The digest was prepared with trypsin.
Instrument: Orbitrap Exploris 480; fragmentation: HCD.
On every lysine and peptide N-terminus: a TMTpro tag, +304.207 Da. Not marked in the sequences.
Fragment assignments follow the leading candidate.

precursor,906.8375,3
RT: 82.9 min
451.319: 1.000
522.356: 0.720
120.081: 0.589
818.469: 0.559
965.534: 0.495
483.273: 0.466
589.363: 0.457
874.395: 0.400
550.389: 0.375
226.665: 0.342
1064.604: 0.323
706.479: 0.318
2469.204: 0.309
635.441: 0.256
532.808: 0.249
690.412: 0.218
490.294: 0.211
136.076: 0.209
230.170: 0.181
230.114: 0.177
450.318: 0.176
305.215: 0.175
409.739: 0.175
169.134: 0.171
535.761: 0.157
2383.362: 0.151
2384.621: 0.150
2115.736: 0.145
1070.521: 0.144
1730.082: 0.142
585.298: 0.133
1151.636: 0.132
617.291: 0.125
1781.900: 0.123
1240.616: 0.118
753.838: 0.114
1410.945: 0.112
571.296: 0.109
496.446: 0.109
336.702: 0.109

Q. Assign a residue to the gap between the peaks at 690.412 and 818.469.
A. The observed gap, 128.057, agrees with the residue mass of glutamine (Q), 128.059.

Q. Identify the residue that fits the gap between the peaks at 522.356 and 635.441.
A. The gap is 113.085, which matches leucine or isoleucine (L/I), residue mass 113.084.

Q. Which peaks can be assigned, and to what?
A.
451.319 y1 +K
522.356 y2 +A
635.441 y3 +L
706.479 y4 +A
490.294 b2 +NA
589.363 b3 +V
690.412 b4 +T
818.469 b5 +Q
965.534 b6 +F
1064.604 b7 +V
1151.636 b8 +S
230.114 TQ internal
120.081 imm(F)
305.215 whole tag

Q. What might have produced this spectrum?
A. NAVTQFVSSMSASADVLALAK, 0.99

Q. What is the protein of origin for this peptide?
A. Putative cytochrome b-c1 complex subunit Rieske-like protein 1 (UQCRFS1P1, P0C7P4), residues 140 to 160 (other genes whose proteins hold it: 1).

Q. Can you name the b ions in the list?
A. b2, b3, b4, b5, b6, b7 and b8.

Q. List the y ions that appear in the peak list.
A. y1, y2, y3 and y4.